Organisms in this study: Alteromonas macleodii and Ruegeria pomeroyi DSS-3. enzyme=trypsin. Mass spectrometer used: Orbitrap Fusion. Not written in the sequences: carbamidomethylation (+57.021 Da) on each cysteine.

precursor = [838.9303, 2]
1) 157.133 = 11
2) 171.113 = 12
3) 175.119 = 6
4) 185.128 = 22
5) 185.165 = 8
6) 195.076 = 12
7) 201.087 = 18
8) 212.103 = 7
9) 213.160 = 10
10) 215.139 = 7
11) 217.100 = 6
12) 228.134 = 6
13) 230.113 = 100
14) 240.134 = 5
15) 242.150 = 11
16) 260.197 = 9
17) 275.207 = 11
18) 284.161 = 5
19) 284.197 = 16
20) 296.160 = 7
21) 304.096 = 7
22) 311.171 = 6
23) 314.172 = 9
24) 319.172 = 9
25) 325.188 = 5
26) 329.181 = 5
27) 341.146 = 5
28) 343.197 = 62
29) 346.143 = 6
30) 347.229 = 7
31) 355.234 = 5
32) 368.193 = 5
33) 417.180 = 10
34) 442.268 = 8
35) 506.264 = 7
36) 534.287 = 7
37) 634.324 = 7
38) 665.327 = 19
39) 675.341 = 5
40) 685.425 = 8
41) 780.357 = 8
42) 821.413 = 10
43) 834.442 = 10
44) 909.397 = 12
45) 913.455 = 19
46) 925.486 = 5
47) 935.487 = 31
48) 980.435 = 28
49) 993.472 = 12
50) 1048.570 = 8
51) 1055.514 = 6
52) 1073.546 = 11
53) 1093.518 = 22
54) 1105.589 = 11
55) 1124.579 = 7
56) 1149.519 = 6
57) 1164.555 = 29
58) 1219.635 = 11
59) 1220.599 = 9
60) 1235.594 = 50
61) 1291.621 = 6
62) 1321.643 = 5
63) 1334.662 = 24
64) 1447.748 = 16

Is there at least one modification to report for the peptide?
No, there is none to report.

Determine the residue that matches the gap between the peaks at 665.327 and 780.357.
The spacing comes out at 115.030. That corresponds to aspartate (D), residue mass 115.027.

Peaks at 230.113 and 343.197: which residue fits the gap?
A residue mass of 113.084, that of leucine or isoleucine (L/I), matches the observed gap of 113.084.

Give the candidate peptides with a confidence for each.
TQLVAALAEDMGSDKK
Chance of being right: 99%

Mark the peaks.
230.113 [b_2], 343.197 [b_3], 1235.594 [y_12], 1164.555 [y_11], 980.435 [y_9], 1334.662 [y_13], 1093.518 [y_10], 185.128 [int(AL)], 665.327 [y_6], 201.087 [int(AE)], 1447.748 [y_14], 284.197 [int(LVA)], 909.397 [y_8], 275.207 [y_2], 157.133 [int(AL-CO)], 242.150 [int(QL)], 213.160 [int(LV)], 314.172 [int(LAE)], 185.165 [int(LV-CO)], 780.357 [y_7], 442.268 [b_4], 304.096 [int(DMG)], 534.287 [y_5], 296.160 [int(LAE-H2O)], 212.103 [b_2-H2O], 355.234 [int(LVAA)], 325.188 [b_3-H2O]
Probably co-isolated: VAGTENGITSLQMDIK, charge 2, m/z 838.93; its peaks: 171.113 [b_2], 228.134 [b_3], 260.197 [y_2], 329.181 [b_4], 506.264 [y_4], 634.324 [y_5], 834.442 [y_7], 935.487 [y_8], 1048.570 [y_9], 1105.589 [y_10], 1219.635 [y_11]